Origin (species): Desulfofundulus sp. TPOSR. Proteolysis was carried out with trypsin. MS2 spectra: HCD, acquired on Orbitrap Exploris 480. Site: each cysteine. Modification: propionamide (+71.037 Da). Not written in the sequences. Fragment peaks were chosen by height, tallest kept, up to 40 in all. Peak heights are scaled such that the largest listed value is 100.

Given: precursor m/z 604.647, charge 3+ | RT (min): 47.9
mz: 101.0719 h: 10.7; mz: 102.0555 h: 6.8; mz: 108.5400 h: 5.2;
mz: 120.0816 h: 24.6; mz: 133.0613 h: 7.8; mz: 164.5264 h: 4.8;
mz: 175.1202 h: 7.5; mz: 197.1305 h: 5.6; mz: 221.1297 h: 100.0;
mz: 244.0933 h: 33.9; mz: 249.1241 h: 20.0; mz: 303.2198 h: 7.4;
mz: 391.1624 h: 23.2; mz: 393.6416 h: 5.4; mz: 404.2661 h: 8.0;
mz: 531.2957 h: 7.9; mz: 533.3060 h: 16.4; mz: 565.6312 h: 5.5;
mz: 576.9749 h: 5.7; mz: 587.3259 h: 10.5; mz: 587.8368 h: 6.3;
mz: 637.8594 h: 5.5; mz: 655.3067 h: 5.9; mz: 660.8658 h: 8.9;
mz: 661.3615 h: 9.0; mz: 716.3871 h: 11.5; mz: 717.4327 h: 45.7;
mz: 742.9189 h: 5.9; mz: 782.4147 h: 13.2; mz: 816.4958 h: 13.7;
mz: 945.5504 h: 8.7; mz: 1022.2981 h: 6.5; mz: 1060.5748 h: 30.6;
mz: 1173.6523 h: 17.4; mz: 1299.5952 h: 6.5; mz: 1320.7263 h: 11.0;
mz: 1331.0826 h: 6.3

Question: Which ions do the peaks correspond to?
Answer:
ion	m/z
y1	175.1202
y2	303.2198
y3	404.2661
y4	533.3060
y6	717.4327
y7	816.4958
y8	945.5504
y9	1060.5748
y10	1173.6523
y10++	587.3259
y11	1320.7263
y11++	660.8658
y13++	782.4147
b2	249.1241
y12-NH3++	716.3871
a2	221.1297
DQ internal	244.0933
FDQ internal	391.1624
Imm-Q	101.0719
Imm-E	102.0555
Imm-F	120.0816
y11++ isotope	661.3615

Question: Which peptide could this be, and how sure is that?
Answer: TFDQFIDEVLAETKR
Reliability: 99%

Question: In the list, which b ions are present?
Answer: b2.

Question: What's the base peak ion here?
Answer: For m/z 221.1297, the assignment is a2: the first 2 residues (TF), charge 1+, minus CO.

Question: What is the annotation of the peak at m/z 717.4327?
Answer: The ion y6 gives the peak at m/z 717.4327; it corresponds to the last 6 residues (LAETKR), charge 1+.

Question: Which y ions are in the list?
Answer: y1, y2, y3, y4, y6, y7, y8, y9, y10, y11 and y13.